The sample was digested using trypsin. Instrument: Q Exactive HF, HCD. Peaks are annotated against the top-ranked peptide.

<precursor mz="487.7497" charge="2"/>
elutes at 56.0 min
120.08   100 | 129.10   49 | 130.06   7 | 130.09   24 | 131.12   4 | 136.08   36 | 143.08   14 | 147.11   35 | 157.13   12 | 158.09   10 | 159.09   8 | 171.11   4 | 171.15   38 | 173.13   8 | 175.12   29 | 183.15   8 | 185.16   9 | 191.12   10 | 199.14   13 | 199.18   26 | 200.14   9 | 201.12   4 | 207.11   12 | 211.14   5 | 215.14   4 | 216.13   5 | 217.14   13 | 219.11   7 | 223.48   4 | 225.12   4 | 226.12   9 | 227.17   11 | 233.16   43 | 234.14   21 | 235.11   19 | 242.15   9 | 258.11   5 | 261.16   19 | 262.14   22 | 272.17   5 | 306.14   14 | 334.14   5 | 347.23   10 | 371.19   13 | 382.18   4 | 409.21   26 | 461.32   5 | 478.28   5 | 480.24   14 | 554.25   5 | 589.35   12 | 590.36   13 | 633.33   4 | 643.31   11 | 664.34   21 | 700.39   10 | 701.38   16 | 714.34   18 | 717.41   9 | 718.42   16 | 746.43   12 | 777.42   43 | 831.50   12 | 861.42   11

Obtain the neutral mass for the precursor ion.
By the relation M = (m/z − 1.00728) × 2, M is 973.485 Da.

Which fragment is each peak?
120.08 imm(F) | 129.10 y1-H2O | 130.09 y1-NH3 | 136.08 imm(Y) | 147.11 y1 | 233.16 a2 | 261.16 b2 | 262.14 y2 | 306.14 int(AYA) | 334.14 int(AFD) | 382.18 int(FAY) | 409.21 y3 | 480.24 y4 | 643.31 y5 | 714.34 y6 | 861.42 y7

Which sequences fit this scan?
IFAYAFDK
How sure: 99%
Other candidates: n/a

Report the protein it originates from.
Zinc finger MYND domain-containing protein 19 (Zmynd19, Q9CQG3), residues 51 to 58.